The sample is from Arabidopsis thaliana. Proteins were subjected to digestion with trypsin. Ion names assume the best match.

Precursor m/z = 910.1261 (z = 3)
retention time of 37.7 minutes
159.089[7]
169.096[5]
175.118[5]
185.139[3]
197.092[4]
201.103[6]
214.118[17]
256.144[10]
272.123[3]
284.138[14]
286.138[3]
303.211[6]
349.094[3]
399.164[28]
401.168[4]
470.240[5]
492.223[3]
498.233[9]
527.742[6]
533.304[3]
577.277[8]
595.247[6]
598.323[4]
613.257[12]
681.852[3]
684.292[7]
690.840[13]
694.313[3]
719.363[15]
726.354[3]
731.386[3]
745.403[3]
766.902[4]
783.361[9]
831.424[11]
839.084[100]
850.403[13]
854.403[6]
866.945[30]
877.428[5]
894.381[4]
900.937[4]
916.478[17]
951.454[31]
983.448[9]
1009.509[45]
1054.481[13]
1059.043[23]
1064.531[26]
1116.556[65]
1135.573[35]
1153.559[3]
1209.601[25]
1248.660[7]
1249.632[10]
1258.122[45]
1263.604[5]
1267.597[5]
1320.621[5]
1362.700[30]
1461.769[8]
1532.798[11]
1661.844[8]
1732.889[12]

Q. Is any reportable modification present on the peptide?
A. Modifications to report: none.

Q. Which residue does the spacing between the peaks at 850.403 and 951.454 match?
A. The residue mass of threonine (T) is 101.048, which matches the gap of 101.051.

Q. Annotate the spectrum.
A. 175.118: y1 +R; 303.211: y2 +K; 533.304: y4 +TE; 719.363: y6 +GE; 850.403: y7 +M; 951.454: y8 +T; 1064.531: y9 +L; 1135.573: y10 +A; 1248.660: y11 +L; 1362.700: y12 +N; 681.852: y12^2; 1461.769: y13 +V; 731.386: y13^2; 1532.798: y14 +A; 766.902: y14^2; 1661.844: y15 +E; 831.424: y15^2; 1732.889: y16 +A; 866.945: y16^2; 916.478: y17^2 +V; 1009.509: y19^2 +DA; 1059.043: y20^2 +V; 1116.556: y21^2 +D; 1209.601: y22^2 +W; 1258.122: y23^2 +P; 839.084: y23^3; 214.118: b2 +VN; 1267.597: b12; 197.092: b2-NH3; 595.247: b5-NH3; 694.313: b6-NH3; 256.144: int(PW-CO); 272.123: int(AEA); 284.138: int(PW); 286.138: int(VDA); 399.164: int(PWD); 498.233: int(PWDV); 613.257: int(PWDVD); 684.292: int(PWDVDA); 159.089: imm(W)

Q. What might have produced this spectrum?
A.
1. VNPWDVDAVAEAVNLALTMGETEKR	99%